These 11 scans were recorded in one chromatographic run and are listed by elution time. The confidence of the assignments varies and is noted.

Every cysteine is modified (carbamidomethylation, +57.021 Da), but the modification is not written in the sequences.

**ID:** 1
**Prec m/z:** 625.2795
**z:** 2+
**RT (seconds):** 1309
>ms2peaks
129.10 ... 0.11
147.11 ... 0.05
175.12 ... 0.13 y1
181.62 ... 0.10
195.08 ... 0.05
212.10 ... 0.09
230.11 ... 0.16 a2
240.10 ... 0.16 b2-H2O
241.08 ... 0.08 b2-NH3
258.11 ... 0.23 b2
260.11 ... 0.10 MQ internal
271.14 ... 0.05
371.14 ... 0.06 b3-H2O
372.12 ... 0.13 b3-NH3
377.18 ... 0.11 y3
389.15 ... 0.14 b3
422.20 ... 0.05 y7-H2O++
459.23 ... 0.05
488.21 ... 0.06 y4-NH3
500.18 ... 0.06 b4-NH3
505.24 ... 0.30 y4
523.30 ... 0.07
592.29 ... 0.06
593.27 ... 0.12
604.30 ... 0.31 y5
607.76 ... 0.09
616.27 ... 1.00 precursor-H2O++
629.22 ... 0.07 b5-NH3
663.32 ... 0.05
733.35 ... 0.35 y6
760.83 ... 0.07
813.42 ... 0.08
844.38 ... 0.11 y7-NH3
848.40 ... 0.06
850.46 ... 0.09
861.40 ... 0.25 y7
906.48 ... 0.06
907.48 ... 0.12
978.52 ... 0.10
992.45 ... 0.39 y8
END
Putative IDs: {"QEMQEVQS(fo)SR": "45%", "QEMQEVQSS(fo)R": "45%"}

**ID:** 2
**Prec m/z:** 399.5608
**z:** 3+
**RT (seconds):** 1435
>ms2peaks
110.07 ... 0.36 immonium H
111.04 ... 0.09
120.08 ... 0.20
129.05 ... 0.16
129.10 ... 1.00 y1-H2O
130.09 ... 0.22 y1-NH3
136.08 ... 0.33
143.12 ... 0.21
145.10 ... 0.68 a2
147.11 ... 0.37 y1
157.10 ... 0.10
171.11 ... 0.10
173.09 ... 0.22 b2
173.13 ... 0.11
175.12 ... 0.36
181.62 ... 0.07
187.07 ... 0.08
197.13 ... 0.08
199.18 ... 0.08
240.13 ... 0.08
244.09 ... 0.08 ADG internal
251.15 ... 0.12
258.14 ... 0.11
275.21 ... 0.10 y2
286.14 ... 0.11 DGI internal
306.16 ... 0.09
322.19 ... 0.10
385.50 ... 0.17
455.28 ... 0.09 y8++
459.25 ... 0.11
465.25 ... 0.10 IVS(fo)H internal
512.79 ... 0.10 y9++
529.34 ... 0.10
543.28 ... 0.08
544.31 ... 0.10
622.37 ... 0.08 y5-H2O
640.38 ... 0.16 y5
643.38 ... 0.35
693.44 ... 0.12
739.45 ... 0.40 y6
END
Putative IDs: {"TADGIVS(fo)HLKK": "85%", "other": "15%"}
Error: +3.7 ppm

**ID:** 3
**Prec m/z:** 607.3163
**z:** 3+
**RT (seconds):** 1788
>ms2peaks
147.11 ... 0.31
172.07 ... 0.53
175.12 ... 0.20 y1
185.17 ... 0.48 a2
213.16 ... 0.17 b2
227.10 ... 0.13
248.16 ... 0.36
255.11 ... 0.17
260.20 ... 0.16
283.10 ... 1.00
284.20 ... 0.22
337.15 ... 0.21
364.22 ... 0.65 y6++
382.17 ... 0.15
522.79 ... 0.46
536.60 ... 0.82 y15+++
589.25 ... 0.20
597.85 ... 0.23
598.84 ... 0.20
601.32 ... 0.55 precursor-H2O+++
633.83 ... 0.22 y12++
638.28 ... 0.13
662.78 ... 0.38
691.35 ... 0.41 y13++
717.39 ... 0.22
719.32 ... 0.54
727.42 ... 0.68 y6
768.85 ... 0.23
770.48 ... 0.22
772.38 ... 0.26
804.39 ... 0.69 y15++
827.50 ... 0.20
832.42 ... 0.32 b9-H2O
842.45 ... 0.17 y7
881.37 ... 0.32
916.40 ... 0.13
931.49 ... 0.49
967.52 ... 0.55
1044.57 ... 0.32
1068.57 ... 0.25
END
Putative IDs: {"VIPEN(deam)GPAAQDPNNVKR": "90%"}
Error: +2.5 ppm

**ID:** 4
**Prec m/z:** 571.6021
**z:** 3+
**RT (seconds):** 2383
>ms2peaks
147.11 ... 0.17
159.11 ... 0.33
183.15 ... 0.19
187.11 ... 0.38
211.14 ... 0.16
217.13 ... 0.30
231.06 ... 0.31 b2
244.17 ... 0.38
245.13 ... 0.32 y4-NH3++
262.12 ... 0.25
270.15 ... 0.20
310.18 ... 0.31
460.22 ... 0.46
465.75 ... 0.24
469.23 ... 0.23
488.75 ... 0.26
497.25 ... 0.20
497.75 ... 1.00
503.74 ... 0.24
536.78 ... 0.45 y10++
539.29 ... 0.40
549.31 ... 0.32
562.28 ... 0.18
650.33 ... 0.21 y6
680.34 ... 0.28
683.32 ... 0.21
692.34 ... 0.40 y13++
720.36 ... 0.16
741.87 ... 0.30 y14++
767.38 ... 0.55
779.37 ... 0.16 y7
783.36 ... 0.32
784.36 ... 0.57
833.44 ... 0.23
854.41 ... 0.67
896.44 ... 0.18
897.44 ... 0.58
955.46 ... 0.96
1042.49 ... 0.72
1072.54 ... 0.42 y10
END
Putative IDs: {"N(deam)DVSSHPPVEGSYAPR": "85%", "other": "15%"}
Error: +2.5 ppm

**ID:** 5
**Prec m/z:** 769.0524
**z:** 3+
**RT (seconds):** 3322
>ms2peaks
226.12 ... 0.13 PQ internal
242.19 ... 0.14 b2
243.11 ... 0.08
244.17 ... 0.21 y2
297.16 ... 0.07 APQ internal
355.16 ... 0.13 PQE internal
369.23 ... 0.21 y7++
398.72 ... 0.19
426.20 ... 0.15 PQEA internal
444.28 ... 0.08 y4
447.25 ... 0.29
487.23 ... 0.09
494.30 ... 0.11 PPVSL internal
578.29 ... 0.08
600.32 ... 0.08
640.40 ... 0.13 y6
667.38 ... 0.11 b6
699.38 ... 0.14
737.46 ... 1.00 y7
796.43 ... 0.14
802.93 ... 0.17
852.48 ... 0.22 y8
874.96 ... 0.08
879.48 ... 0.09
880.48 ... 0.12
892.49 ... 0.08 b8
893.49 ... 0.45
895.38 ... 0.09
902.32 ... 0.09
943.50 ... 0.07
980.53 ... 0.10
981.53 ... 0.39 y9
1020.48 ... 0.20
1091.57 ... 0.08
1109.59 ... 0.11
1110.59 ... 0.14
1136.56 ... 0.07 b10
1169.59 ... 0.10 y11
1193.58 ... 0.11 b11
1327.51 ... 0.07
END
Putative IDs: {"LKPQEAPQEN(deam)GMEDPPVSLPK": "98%"}
Error: +2.0 ppm

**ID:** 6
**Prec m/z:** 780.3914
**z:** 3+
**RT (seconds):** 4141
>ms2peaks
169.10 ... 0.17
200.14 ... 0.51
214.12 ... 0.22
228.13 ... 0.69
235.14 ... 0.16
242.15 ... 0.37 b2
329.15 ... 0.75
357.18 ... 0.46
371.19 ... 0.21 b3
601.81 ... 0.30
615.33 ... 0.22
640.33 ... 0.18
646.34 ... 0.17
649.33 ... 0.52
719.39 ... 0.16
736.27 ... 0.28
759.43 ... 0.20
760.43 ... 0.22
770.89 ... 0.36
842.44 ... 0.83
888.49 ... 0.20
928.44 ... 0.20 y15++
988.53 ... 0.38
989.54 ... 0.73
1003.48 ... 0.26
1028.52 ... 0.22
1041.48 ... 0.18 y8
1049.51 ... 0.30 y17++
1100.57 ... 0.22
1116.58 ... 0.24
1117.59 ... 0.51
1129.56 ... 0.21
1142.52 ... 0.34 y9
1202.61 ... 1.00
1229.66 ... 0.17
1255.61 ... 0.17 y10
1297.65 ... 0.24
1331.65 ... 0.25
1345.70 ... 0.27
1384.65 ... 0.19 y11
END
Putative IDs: {"IQEITEQLEITTS(fo)EYEKEK": "25%", "IQEITEQLEITT(fo)SEYEKEK": "10%", "other": "65%"}

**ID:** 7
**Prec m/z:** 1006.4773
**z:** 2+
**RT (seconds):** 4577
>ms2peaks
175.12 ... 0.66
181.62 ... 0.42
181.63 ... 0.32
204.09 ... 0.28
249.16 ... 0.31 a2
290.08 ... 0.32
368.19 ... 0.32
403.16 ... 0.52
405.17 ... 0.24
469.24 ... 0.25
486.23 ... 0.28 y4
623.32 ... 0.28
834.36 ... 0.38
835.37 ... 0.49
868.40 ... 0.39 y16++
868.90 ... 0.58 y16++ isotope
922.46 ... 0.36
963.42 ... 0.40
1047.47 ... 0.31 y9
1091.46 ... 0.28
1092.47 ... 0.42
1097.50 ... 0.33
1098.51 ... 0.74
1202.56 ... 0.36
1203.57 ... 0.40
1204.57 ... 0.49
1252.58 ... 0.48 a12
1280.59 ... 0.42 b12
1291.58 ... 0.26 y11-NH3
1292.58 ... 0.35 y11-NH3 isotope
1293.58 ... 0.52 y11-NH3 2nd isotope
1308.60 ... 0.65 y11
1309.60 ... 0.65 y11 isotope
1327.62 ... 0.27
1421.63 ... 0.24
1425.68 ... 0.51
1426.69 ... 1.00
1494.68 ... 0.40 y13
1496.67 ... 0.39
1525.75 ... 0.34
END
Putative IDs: {"LYGPSSVNFAEDFVHSS(fo)K": "15%", "LYGPSSVNFAEDFVHS(fo)SK": "15%", "LYGPSSVNFAEDFVHSSK(fo)": "5%", "other": "65%"}

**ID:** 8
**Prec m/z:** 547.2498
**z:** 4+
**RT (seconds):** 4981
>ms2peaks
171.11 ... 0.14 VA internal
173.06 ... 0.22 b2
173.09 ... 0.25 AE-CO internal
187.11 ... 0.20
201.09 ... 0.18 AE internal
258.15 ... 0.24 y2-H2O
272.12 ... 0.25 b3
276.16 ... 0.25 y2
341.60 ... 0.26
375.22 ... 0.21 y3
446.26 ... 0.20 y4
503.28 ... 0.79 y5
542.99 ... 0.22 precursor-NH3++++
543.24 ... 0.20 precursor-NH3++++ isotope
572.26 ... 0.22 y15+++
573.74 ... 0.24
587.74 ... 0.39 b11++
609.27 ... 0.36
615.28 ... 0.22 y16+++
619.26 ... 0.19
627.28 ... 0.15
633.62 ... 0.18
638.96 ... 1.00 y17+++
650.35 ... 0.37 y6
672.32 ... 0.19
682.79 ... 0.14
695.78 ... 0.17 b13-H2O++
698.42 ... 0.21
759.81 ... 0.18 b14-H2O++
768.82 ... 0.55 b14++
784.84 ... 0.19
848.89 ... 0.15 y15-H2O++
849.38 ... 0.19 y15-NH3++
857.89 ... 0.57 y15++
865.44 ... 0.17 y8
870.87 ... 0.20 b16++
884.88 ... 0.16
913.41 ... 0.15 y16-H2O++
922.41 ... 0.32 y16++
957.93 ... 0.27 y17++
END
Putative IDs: {"GDVAEGDLIEHFSQFGAVEK with a calcium ion in place of two protons (+37.947 Da) (unlocalised)": "90%"}

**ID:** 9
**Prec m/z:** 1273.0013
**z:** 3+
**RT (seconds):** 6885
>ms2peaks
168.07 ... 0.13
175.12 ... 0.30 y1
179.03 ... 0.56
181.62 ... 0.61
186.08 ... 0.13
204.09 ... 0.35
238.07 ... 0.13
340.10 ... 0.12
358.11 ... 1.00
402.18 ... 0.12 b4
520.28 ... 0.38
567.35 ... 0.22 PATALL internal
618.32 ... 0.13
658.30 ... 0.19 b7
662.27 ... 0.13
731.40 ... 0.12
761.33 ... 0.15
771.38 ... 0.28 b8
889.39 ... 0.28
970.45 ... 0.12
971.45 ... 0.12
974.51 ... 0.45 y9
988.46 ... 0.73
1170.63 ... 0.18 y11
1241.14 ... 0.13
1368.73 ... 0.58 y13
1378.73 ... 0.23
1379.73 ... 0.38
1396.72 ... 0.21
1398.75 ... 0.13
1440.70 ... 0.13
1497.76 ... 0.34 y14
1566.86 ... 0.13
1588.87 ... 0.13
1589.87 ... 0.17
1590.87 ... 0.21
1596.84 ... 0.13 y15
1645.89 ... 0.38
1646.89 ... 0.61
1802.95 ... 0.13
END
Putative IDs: {"AMQAAGQIPATALLPTMTPDGLAVT(fo)PTPVPVVGSQMTR": "30%", "AMQAAGQIPATALLPTMTPDGLAVTPT(fo)PVPVVGSQMTR": "10%", "other": "60%"}

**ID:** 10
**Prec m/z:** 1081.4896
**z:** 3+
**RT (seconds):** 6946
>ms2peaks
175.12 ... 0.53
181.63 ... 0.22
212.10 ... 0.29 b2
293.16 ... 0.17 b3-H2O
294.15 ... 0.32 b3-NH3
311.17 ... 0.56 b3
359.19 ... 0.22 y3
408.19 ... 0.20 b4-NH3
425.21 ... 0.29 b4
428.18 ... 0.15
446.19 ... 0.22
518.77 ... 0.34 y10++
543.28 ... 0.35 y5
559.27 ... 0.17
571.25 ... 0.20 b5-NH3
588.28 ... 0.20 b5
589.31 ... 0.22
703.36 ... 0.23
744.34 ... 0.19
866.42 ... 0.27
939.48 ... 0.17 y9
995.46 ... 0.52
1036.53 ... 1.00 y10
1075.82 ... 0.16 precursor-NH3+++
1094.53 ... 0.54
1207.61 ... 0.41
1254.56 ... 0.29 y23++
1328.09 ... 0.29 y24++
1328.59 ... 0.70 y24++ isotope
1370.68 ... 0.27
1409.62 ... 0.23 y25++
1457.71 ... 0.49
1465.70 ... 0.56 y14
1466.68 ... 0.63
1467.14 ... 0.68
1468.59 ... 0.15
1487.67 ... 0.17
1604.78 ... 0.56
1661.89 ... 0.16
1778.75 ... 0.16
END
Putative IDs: {"NPVNYFAEVEQMAFDPSNMPPGIEPSPDK + a sodium ion in place of a proton (+21.982 Da) (site open)": "40%", "other": "60%"}

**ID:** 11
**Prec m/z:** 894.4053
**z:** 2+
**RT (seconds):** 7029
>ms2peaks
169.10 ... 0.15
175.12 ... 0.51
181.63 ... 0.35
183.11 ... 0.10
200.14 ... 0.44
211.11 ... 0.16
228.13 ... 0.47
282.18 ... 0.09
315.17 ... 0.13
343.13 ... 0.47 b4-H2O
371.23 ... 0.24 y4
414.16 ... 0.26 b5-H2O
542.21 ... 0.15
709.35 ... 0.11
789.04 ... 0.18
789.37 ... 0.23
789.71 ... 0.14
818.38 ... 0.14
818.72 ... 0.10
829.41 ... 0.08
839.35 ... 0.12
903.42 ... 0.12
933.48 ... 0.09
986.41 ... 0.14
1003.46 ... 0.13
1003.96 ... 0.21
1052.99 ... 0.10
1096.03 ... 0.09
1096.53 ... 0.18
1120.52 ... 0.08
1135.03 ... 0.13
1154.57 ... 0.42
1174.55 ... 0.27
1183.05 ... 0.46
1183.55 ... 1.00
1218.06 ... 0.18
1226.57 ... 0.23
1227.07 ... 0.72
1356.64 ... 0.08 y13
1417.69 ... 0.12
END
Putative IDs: {"SSAS(fo)APDVDDPEAFPALA": "10%", "S(fo)SASAPDVDDPEAFPALA": "10%", "SS(fo)ASAPDVDDPEAFPALA": "10%", "(fo)-SSASAPDVDDPEAFPALA": "10%", "other": "60%"}

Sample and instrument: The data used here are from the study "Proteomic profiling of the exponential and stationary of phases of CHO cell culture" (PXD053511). Species: Cricetulus griseus. Recorded for this sample: strain: CHO-K1GS (non-antibody producing); material: cell pellet; medium: CD FortiCHO with 4 mM L-glutamine; treatment: cycloheximide before harvest; dose: 100 µg/ml for 5 min; time: 96 h (exponential phase). Protease: trypsin. Which instrument and fragmentation? Orbitrap Eclipse and HCD.